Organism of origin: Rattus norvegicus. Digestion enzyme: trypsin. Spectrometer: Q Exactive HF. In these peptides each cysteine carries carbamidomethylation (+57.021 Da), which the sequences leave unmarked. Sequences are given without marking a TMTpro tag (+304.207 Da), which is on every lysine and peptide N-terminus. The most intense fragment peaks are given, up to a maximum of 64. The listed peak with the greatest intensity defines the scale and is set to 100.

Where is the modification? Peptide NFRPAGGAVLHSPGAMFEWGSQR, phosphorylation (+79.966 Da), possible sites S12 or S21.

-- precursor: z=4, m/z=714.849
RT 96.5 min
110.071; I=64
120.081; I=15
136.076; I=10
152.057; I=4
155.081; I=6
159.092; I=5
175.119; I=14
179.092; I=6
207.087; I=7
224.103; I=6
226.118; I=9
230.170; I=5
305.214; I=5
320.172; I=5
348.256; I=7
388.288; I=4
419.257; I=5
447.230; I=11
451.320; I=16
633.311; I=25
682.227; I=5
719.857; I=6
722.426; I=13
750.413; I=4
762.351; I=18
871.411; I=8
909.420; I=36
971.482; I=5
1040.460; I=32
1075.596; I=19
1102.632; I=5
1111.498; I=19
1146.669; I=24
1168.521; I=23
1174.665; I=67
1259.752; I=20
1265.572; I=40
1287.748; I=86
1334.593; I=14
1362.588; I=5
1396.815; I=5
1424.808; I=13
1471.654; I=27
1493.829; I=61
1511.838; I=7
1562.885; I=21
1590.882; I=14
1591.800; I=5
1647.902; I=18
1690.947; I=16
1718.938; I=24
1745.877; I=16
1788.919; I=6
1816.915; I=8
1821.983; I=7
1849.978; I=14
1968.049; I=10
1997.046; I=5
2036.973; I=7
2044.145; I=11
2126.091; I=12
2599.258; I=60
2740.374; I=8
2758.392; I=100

The modification is located at S12, i.e. NFRPAGGAVLHS(ph)PGAMFEWGSQR. ion(s): y7 at 909.420, y8 at 1040.460 and y11 at 1265.572 | fits: S12 | does not fit: S21.

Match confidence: firm, 99%
Identified fragments: y1 (175.119), y4 (447.230), y5 (633.311), y6 (762.351), y7 (909.420), y8 (1040.460), y9 (1111.498), y10 (1168.521), y11 (1265.572), b1 (419.257), b3 (722.426), b8 (1075.596), b9 (1174.665), b10 (1287.748), b11 (1424.808), b12 (1591.800), b14 (1745.877), b15 (1816.915), y12-H3PO4 (1334.593), y13-H3PO4 (1471.654), y20-H3PO4 (2036.973), b12-H3PO4 (1493.829), b13-H3PO4 (1590.882), b14-H3PO4 (1647.902), b15-H3PO4 (1718.938), b16-H3PO4 (1849.978), b17-H3PO4 (1997.046), b18-H3PO4 (2126.091), a9 (1146.669), a10 (1259.752), a11 (1396.815), a15 (1788.919), PG internal (155.081), PAG internal (226.118), imm H (110.071), imm F (120.081), imm W (159.092), whole tag (305.214)